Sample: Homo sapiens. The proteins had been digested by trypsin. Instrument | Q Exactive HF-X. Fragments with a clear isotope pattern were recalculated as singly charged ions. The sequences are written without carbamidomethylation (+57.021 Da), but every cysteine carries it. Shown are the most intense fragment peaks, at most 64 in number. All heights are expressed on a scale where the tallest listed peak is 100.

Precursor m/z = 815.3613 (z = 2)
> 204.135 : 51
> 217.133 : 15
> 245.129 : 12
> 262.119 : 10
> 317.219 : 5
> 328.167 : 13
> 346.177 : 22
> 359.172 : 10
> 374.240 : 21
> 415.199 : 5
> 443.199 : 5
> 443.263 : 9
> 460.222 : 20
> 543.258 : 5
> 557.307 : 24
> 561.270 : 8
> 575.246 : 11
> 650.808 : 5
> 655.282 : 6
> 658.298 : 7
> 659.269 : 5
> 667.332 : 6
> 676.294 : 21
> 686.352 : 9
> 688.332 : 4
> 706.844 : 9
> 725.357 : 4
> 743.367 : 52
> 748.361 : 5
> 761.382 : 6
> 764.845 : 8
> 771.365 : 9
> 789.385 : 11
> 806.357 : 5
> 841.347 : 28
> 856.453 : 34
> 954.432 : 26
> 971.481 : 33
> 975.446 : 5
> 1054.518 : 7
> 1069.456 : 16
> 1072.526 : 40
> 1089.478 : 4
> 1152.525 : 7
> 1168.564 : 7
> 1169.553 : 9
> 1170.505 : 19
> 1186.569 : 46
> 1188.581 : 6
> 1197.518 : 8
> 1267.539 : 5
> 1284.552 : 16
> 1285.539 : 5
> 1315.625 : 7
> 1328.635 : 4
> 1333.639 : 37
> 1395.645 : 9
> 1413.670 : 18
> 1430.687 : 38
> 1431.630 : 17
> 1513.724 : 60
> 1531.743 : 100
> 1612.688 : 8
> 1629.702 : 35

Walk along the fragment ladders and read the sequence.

Since the precursor at m/z 815.3613 has charge 2+, its neutral mass is 1628.708 Da.

y ions: C-terminus first, starting mass water plus a proton (19.018):
y2 204.135: +185.117 = a gap that may be G + K (this step gives no order)
y3 317.219: +113.084 = L/I
y4 374.240: +57.021 = G
y ion 655.282: +281.042 = a gap that this step does not resolve
y ion 841.347: +186.065 = a gap that may be W, or A + D, or E + G (this step gives no order)
y ion 954.432: +113.085 = L/I
y ion 1069.456: +115.024 = D
y ion 1170.505: +101.049 = T
y ion 1284.552: +114.047 = N
y ion 1431.630: +147.078 = F
Remaining mass between the last y ion and MH+: 198.09 = a gap that may be P + T (this step gives no order)

b fragments, read from the N-terminus, starting with one proton (1.007):
b ion 346.177: +345.170 = a gap that this step does not resolve
b ion 460.222: +114.045 = N
b ion 561.270: +101.048 = T
b ion 676.294: +115.024 = D
b ion 789.385: +113.091 = L/I
b ion 975.446: +186.061 = a gap that may be W, or A + D, or E + G (this step gives no order)
b ion 1089.478: +114.032 = N

Given the precursor mass, the b ion at 1089.478 and the y ion at 374.240 break bonds that are 167.00 apart: S(+79.97)

Result: [gap 198.09]FNTDL[gap 186.061]NS(+79.97)GL[gap 185.117], incomplete where a mass is shown. Each L may be isoleucine.

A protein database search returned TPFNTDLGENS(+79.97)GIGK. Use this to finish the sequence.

198.09 Da is TP, whose residues add up to 198.100.
186.061 Da is GE, whose residues add up to 186.064.
185.117 Da is GK, whose residues add up to 185.116.
Total: 1628.708 Da calculated, 1628.708 Da from the precursor.

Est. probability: 99%
Explained peaks: 204.135 is y2; 217.133 is int PF-CO; 245.129 is int PF; 262.119 is int FN; 317.219 is y3; 328.167 is b3-H2O; 346.177 is b3; 359.172 is int PFN; 374.240 is y4; 443.199 is b4-NH3; 443.263 is y5-H3PO4; 460.222 is b4; 543.258 is b5-H2O; 557.307 is y6-H3PO4; 561.270 is b5; 575.246 is int PFNTD; 655.282 is y6; 659.269 is b6-NH3; 667.332 is y13-H3PO4++; 676.294 is b6; 686.352 is y7-H3PO4; 688.332 is int PFNTDL; 743.367 is y8-H3PO4; 761.382 is a7; 764.845 is y14++; 771.365 is b7-H2O; 789.385 is b7; 806.357 is prec-H2O++; 841.347 is y8; 856.453 is y9-H3PO4; 954.432 is y9; 971.481 is y10-H3PO4; 975.446 is b9; 1069.456 is y10; 1072.526 is y11-H3PO4; 1089.478 is b10; 1170.505 is y11; 1186.569 is y12-H3PO4; 1284.552 is y12; 1333.639 is y13-H3PO4; 1430.687 is y14-H3PO4; 1431.630 is y13